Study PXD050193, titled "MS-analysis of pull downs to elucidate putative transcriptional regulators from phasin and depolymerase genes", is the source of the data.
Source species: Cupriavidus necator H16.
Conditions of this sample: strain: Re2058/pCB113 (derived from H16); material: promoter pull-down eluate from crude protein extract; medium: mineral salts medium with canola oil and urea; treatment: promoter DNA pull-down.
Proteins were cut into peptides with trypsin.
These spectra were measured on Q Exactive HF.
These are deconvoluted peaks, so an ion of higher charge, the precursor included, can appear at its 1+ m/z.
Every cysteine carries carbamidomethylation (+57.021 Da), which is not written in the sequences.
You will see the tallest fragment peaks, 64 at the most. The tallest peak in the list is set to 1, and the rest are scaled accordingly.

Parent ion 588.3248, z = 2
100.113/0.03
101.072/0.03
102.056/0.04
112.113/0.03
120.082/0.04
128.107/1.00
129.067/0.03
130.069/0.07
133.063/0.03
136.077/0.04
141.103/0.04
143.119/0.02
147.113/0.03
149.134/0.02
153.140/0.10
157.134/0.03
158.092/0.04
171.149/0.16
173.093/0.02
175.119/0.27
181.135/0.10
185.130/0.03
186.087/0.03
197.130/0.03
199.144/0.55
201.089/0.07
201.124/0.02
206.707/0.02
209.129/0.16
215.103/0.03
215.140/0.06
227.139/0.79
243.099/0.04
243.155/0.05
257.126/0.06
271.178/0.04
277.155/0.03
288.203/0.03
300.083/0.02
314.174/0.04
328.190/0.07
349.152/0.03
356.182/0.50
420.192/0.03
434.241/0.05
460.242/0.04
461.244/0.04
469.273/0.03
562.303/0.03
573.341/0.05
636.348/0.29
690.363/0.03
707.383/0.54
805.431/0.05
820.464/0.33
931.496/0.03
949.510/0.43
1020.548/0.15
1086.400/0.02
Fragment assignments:
175.119 → y1 +R
288.203 → y2 +L
636.348 → y5 +GQY
707.383 → y6 +A
820.464 → y7 +I
949.510 → y8 +E
1020.548 → y9 +A
227.139 → b2 +(ac)-IA
356.182 → b3 +E
158.092 → y1-NH3
271.178 → y2-NH3
434.241 → y3-NH3
562.303 → y4-NH3
690.363 → y6-NH3
931.496 → y8-H2O
209.129 → b2-H2O
128.107 → a1
199.144 → a2
328.190 → a3
129.067 → internal AG
157.134 → internal IA-CO
173.093 → internal AE-CO
185.130 → internal IA
186.087 → internal GQ
201.089 → internal AE
257.126 → internal AGQ
277.155 → internal YL
314.174 → internal AEI
349.152 → internal GQY
101.072 → Q immonium
102.056 → E immonium
136.077 → Y immonium
Leading candidate: (ac)-IAEIAGQYLR (prob. 0.70); or (ac)-LAEIAGQYLR (prob. 0.20)
Measured neutral mass: 1174.635 Da